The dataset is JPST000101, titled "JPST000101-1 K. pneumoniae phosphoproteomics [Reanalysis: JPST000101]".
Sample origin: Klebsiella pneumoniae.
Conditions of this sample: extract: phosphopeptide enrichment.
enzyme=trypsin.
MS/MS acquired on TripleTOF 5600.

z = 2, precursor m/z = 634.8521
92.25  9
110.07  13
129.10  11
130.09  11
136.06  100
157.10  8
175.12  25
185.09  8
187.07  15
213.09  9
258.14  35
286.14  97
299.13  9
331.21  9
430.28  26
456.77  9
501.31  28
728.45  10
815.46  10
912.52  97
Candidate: ADVAPSNLAVVGR - very high, 99%
PTMs: none; Molecular formula: C54H93N17O18; Monoisotopic mass: 1267.6884 Da; Explained intensity: 72%; Order not shown by the fragments: A1-D2, P5-S6, N7-L8, V11-G12
Ions assigned:
129.10,internal VG-CO
157.10,internal VG
175.12,y1
185.09,internal PS
187.07,b2
258.14,a3
286.14,b3
299.13,internal PSN
331.21,y3
430.28,y4
456.77,y9 2+
501.31,y5
728.45,y7
912.52,y9